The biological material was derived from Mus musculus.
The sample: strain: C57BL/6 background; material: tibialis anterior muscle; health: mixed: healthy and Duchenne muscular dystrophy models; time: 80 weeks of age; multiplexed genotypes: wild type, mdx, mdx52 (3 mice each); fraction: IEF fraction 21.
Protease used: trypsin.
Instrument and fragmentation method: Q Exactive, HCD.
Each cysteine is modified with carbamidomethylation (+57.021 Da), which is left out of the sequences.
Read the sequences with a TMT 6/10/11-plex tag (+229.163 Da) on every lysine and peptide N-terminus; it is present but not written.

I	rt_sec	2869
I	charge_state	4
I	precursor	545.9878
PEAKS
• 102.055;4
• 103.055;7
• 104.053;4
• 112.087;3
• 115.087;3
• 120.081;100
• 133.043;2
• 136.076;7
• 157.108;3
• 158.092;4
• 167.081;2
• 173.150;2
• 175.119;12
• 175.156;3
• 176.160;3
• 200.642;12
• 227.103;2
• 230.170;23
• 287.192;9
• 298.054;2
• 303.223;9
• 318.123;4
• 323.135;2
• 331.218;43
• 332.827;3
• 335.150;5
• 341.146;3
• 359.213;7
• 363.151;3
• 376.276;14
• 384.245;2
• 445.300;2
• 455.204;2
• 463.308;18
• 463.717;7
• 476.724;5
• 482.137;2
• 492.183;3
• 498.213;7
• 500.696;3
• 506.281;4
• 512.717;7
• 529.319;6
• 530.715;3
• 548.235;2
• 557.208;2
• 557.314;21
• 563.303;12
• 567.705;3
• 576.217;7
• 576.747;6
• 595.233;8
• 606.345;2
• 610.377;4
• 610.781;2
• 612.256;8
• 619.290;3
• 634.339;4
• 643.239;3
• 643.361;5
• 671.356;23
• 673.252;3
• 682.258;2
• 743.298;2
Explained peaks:
- 175.119: y1 +R
- 335.150: y2 +C
- 498.213: y3 +Y
- 612.256: y4 +N
- 743.298: y5 +M
- 576.217: y9(2+)
- 682.258: y11(2+) +PD
- 331.218: b1 +T
- 557.314: b3 +PE
- 671.356: b4 +N
- 157.108: y1-18
- 158.092: y1-17
- 318.123: y2-17
- 595.233: y4-17
- 567.705: y9-17(2+)
- 673.252: y11-18(2+)
- 303.223: a1
- 529.319: a3
- 643.361: a4
- 227.103: internal PE
- 323.135: internal PEN-18
- 341.146: internal PEN
- 102.055: Imm-E
- 104.053: Imm-M
- 112.087: Imm-R-17
- 120.081: Imm-F
- 133.043: Imm-C(cam)
- 136.076: Imm-Y
- 230.170: cleaved tag
Interpretation: TPENFPDAGLEMNYCR + a calcium ion in place of two protons (+37.947 Da) (site open), 0.90